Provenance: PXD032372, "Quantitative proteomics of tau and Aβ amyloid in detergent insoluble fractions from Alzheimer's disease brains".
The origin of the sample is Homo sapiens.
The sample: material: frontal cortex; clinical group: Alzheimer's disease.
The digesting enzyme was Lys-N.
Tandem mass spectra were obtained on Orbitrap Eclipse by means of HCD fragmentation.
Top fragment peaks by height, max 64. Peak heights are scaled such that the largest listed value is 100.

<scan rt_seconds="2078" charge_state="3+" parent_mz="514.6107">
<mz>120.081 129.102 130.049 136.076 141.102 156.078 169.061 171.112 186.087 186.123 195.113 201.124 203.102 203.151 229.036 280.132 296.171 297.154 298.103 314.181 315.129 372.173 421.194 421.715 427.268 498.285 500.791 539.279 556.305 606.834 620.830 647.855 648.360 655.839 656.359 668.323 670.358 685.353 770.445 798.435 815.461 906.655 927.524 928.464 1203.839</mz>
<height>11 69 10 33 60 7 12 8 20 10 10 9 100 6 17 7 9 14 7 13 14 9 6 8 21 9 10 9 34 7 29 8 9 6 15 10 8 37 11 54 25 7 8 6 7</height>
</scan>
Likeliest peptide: (cam)-KQIEELKGQEVSP
Confidence: probable, 85%
Modified residues: carbamidomethylation on the N-terminus
Chemical formula: C66H112N18O24
Error: +0.4 ppm
Intensity explained: 50%
Bond coverage: 8 of 12
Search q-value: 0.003
Species: Homo sapiens
Measured neutral mass: 1540.810 Da
Identified fragments: 186.087 -> int GQ | 186.123 -> b1 | 203.102 -> y2 | 296.171 -> b2-H2O | 297.154 -> b2-NH3 | 314.181 -> b2 | 315.129 -> int GQE | 372.173 -> int IEE | 427.268 -> b3 | 539.279 -> b4-NH3 | 556.305 -> b4 | 620.830 -> b10++ | 668.323 -> b5-NH3 | 670.358 -> b11++ | 685.353 -> b5 | 770.445 -> a6 | 798.435 -> b6